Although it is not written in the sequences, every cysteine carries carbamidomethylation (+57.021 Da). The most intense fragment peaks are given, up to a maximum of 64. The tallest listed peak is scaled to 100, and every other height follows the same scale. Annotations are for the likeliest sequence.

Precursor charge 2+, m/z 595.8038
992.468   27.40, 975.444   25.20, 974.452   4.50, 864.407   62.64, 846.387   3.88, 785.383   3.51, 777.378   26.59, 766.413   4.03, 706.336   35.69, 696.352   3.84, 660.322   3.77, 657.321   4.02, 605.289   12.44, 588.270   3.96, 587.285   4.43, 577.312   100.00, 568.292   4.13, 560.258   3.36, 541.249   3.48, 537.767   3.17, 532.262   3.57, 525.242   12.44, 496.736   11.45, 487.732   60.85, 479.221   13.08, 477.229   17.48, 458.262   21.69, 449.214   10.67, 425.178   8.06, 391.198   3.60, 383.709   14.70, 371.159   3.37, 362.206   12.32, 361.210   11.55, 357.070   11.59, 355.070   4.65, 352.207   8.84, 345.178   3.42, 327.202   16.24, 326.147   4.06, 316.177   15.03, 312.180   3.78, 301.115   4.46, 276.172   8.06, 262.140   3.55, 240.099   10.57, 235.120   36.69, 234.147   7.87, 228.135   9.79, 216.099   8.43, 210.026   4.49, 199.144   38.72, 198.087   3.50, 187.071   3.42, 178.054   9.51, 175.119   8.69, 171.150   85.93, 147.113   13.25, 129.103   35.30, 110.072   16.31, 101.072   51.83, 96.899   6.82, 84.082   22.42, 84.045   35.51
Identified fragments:
84.05 Q-NH3 immonium
84.08 K-NH3 immonium
101.07 Q immonium
129.10 y1-H2O
147.11 y1
171.15 a2
198.09 int QS-H2O
199.14 b2
216.10 int QS
228.14 int VQ
234.15 y2
327.20 b3
345.18 y3-NH3
362.21 y3
477.23 y4
487.73 y9-H2O^2+
496.74 y9^2+
537.77 y10-NH3^2+
587.29 prec-NH3^2+
588.27 y5-NH3
605.29 y5
706.34 y6
777.38 y7
846.39 y8-H2O
864.41 y8
974.45 y9-H2O
975.44 y9-NH3
992.47 y9
Peptide matches:
- VVQSATQDQSK (very high)
Modified residues: none
Formula: C48H83N15O20
Monoisotopic mass: 1189.5939 Da
Precursor error: -0.7 ppm
Cleavages seen: 9 of 10
Source protein: RNA-binding protein 28 (Rbm28, Q8CGC6)
Residues: 613-623
Organism: Mus musculus
Measured neutral mass: 1189.593 Da

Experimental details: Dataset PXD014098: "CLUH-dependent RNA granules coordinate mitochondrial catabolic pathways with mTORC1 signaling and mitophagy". The origin of the sample is Mus musculus. Sample details: material: primary hepatocytes; genotype: liver-specific Cluh knockout. Proteins were cut into peptides with trypsin. The fragmentation method was HCD, and the measurements were made on Q Exactive.